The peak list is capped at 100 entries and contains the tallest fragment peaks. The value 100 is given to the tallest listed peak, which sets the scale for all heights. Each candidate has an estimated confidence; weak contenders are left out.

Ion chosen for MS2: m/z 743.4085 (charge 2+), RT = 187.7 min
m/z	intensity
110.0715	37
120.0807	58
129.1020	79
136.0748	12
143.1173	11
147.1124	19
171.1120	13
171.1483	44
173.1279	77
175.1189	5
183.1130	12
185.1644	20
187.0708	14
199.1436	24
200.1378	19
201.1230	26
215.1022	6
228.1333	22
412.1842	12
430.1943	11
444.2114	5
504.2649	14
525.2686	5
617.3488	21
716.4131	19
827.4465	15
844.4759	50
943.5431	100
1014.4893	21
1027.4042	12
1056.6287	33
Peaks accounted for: {"147.1124": "y1", "504.2649": "y4", "617.3488": "y5", "716.4131": "y6", "844.4759": "y7", "943.5431": "y8", "1056.6287": "y9", "215.1022": "b2", "430.1943": "b4", "129.1020": "y1-H2O", "827.4465": "y7-NH3", "412.1842": "b4-H2O", "525.2686": "b5-H2O"}
Candidate: VDNTLVQVLDIEK 99%
Chemical formula: C65H112N16O23; Calculated mass: 1484.8086 Da; Error: -4.2 ppm; Intensity explained: 47%; Bond coverage: 8 of 12; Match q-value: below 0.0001; Species: Pseudomonas putida; Order not shown by the fragments: V1-D2, N3-T4, D10-E12

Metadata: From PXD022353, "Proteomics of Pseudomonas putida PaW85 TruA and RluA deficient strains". Organism: Pseudomonas putida KT2440. Conditions of this sample: strain: PaW85 (KT2440 isogenic); material: whole cells; genotype: rluA deletion; medium: M9 glucose + casamino acids; time: mid-log phase. Digestion enzyme: trypsin. Analysis was carried out on LTQ Orbitrap XL.